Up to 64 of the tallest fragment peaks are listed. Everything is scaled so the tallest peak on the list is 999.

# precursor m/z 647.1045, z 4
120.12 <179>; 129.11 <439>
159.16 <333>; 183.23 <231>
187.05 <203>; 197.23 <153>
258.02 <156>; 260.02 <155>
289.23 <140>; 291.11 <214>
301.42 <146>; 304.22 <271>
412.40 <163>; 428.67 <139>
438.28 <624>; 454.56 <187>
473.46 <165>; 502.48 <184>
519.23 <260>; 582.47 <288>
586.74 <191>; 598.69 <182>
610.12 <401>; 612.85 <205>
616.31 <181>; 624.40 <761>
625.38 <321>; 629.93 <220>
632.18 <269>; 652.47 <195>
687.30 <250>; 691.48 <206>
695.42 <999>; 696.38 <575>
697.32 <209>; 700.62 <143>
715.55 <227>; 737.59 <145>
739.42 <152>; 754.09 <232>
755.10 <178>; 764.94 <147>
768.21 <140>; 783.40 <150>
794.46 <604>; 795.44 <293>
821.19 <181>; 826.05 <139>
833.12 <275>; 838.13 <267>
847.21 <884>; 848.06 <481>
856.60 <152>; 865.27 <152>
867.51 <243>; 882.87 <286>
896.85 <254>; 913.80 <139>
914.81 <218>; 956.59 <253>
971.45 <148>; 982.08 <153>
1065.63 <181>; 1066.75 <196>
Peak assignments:
695.42  y6+
847.21  b16++
624.40  y5+
438.28  y4+
794.46  y7+
696.38  y6+ 13C
129.11  y1-H2O+
159.16  immonium W
625.38  y5+ 13C
795.44  y7+ 13C
582.47  b11++
632.18  b12++
838.13  b16-H2O++
896.85  b17++
754.09  b14++
183.23  b2-NH3+
291.11  y3+
120.12  immonium F
412.40  b4+
Peptide call: AKLVLKDGQPIVEDGEVVAWFSGK, probability 99%
PTMs: none
Monoisotopic mass: 2584.3901 Da
Error: -0.5 ppm
Explained intensity: 47%
Backbone bonds with an ion: 10 of 23
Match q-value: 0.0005
From protein: Formylmethanofuran dehydrogenase subunit A (Mext_1826, A0ABF7PFH0)
Protein positions: 473-496
Observed mass: 2584.389 Da
Residues the ladder does not order: A1-V4, L5-I11, E13-D14, G15-E16, S22-K24

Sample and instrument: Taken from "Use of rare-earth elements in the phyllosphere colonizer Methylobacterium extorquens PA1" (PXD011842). Sample species: Methylorubrum extorquens PA1. Sample details: strain: PA1; material: bacterial cells. enzyme=trypsin. Instrument = Orbitrap Fusion; fragmentation = HCD. Expect fragment mass errors of up to 0.5 m/z.